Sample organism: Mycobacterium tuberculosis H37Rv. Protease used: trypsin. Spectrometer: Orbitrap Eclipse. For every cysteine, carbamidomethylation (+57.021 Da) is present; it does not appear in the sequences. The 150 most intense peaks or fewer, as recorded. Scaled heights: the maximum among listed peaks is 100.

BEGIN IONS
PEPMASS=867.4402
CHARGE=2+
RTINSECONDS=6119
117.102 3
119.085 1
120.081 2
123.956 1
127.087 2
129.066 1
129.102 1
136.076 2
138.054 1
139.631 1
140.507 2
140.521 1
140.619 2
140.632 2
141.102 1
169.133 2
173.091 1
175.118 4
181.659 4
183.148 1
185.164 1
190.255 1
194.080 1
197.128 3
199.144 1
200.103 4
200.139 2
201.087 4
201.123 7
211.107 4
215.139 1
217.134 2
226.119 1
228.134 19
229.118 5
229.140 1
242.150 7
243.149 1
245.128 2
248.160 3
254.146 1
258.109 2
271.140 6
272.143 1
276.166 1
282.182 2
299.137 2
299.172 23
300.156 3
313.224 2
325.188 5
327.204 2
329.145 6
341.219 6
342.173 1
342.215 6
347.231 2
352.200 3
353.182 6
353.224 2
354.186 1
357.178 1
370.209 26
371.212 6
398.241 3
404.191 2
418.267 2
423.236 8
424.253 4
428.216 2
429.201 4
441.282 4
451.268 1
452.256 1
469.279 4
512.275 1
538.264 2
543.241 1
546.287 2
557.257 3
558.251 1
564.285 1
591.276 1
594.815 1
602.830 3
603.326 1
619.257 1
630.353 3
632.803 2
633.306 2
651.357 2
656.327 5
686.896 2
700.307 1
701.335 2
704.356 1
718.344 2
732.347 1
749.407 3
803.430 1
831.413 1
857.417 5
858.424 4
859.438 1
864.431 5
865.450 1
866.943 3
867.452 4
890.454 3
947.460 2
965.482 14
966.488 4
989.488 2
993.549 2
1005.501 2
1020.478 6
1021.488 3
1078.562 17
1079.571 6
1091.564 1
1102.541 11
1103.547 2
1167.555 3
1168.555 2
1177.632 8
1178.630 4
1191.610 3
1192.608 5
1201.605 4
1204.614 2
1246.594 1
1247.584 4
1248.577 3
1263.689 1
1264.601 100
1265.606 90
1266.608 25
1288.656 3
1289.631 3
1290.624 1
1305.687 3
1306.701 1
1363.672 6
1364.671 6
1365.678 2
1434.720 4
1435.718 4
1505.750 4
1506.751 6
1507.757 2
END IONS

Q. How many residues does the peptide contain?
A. It has 16 residues.

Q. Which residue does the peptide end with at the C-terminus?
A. Lysine (K)

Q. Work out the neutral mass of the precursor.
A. Using (m/z − 1.00728) × 2, the mass is 1732.866 Da.

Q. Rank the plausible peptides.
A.
#1 DIAEQVITDTTEAVTK - 99%

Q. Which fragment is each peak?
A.
129.102: y1-H2O
201.123: a2
211.107: b2-H2O
229.118: b2
248.160: y2
300.156: b3
329.145: internal AEQ
341.219: internal QVI
347.231: y3
357.178: internal EQV
418.267: y4
428.216: internal AEQV
429.201: b4
557.257: b5
630.353: y6-H2O
656.327: b6
749.407: y7
864.431: y8
947.460: y9-H2O
965.482: y9
966.488: y9 isotope
1078.562: y10
1079.571: y10 isotope
1177.632: y11
1178.630: y11 isotope
1288.656: y12-NH3
1305.687: y12
1306.701: y12 isotope
1434.720: y13
1435.718: y13 isotope
1505.750: y14
1506.751: y14 isotope
1507.757: y14 2nd isotope
Apparently also in the isolation window: VQAAVPFYGVYDFTR [z=2] - y1 175.118, b2 228.134, y2 276.166, b3 299.172, b4 370.209, y3 423.236, b5 469.279, y4 538.264, y7 857.417, y8 1020.478, y9 1167.555, y10 1264.601, y11 1363.672